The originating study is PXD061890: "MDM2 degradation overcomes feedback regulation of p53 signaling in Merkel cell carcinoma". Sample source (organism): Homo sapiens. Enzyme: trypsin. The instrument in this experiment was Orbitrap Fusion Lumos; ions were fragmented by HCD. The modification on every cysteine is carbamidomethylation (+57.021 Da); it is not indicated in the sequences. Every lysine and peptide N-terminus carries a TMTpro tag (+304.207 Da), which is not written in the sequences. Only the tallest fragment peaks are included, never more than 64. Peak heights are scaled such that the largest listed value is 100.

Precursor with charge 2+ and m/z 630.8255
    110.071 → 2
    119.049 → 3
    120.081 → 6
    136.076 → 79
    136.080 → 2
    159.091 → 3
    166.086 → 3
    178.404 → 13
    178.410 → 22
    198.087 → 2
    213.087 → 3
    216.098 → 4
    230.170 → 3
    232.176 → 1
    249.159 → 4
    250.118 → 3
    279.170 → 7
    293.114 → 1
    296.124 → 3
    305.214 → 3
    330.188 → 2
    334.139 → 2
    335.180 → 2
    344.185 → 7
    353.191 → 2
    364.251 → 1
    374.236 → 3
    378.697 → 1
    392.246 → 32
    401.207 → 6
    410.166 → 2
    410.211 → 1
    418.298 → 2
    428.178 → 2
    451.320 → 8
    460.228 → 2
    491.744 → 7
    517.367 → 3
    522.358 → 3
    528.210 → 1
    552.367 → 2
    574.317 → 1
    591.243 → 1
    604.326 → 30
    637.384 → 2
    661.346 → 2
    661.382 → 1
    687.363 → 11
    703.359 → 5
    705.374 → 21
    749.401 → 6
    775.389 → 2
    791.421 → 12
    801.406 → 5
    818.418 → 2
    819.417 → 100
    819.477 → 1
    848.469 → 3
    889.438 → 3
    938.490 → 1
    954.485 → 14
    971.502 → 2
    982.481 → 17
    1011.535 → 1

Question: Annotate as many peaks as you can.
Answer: 166.086 y1 | 279.170 y2 | 392.246 b1 | 604.326 b3 | 705.374 b4 | 819.417 b5 | 982.481 b6 | 687.363 b4-H2O | 801.406 b5-H2O | 364.251 a1 | 791.421 a5 | 954.485 a6 | 198.087 internal-TN-H2O | 213.087 internal-PD | 216.098 internal-TN | 428.178 internal-PDTN | 591.243 internal-PDTNY | 120.081 Imm-F | 136.076 Imm-Y | 305.214 whole tag

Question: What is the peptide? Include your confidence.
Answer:
#1 SPDTNYLF	near certain, 99%